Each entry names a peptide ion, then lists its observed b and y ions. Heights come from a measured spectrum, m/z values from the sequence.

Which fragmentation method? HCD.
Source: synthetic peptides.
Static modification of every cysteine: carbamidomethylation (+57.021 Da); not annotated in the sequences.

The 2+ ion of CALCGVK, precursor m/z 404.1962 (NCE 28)
576.317 ... 100 y(5) / 463.233 ... 53 y(4) / 647.354 ... 41 y(6) / 232.075 ... 38 b(2) / 147.113 ... 28 y(1) / 303.203 ... 26 y(3) / 345.159 ... 16 b(3) / 288.662 ... 7 y(5)^2 / 246.181 ... 5 y(2) / 562.211 ... 3 b(5)

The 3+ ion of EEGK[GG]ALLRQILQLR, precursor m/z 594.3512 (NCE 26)
612.401 ... 100 y(10)^2 / 761.981 ... 95 y(12)^2 / 576.882 ... 31 y(9)^2 / 520.340 ... 26 y(8)^2 / 529.346 ... 26 y(4) / 463.798 ... 19 y(7)^2 / 259.092 ... 12 b(2) / 733.470 ... 11 y(11)^2 / 826.502 ... 7 y(13)^2 / 642.430 ... 6 y(5) /
770.488 ... 6 y(6) / 416.262 ... 5 y(3) / 626.854 ... 4 b(10)^2 / 558.252 ... 3 b(4) / 175.119 ... 2 y(1) / 629.289 ... 2 b(5) / 288.203 ... 1 y(2)

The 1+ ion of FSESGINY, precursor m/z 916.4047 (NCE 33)
296.124 ... 100 y(2) / 508.204 ... 65 b(5) / 235.108 ... 47 b(2) / 364.150 ... 29 b(3) / 621.288 ... 22 b(6) / 451.182 ... 18 b(4) / 182.081 ... 13 y(1) / 735.331 ... 12 b(7) / 553.262 ... 10 y(5) / 409.208 ... 7 y(3) /
682.304 ... 5 y(6)

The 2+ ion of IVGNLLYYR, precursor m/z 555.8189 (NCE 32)
898.478 ... 100 y(7) / 614.330 ... 20 y(4) / 213.160 ... 18 b(2) / 997.547 ... 18 y(8) / 501.246 ... 14 y(3) / 727.414 ... 9 y(5) / 175.119 ... 6 y(1) / 841.457 ... 6 y(6) / 338.182 ... 4 y(2) / 384.224 ... 4 b(4) /
270.181 ... 3 b(3) / 497.308 ... 2 b(5)

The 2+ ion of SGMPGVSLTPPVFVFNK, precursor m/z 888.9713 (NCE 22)
751.424 ... 100 y(14)^2 / 947.535 ... 36 y(8) / 1248.699 ... 23 y(11) / 529.244 ... 18 b(6) / 1048.583 ... 18 y(9) / 830.408 ... 16 b(9) / 729.360 ... 6 b(8) / 1161.667 ... 6 y(10) / 408.224 ... 5 y(3) / 816.945 ... 5 y(15)^2 /
616.276 ... 4 b(7) / 654.361 ... 3 y(5) / 261.156 ... 2 y(2) / 430.175 ... 2 b(5) / 1369.718 ... 2 b(14) / 1404.789 ... 2 y(13) / 1501.841 ... 2 y(14) / 373.154 ... 1 b(4) / 507.293 ... 1 y(4) / 1123.582 ... 1 b(12)

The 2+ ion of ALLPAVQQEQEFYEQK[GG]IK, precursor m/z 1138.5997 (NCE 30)
989.997 ... 100 y(15)^2 / 185.128 ... 30 b(2) / 922.499 ... 26 y(6) / 759.436 ... 23 y(5) / 1069.568 ... 20 y(7) / 630.393 ... 18 y(4) / 1455.711 ... 18 y(10) / 1198.610 ... 17 y(8) / 502.335 ... 16 y(3) / 1326.669 ... 16 y(9) /
1046.539 ... 14 y(16)^2 / 1583.770 ... 14 y(11) / 298.213 ... 13 b(3) / 466.302 ... 11 b(5) / 1711.829 ... 11 y(12) / 565.371 ... 10 b(6) / 260.197 ... 8 y(2) / 905.952 ... 7 y(13)^2 / 1978.987 ... 6 y(15) / 395.265 ... 5 b(4) /
1810.897 ... 5 y(13) / 693.429 ... 4 b(7) / 856.418 ... 4 y(12)^2 / 147.113 ... 3 y(1) / 821.488 ... 3 b(8) / 941.471 ... 3 y(14)^2 / 950.531 ... 3 b(9) / 792.389 ... 2 y(11)^2 / 1881.934 ... 2 y(14)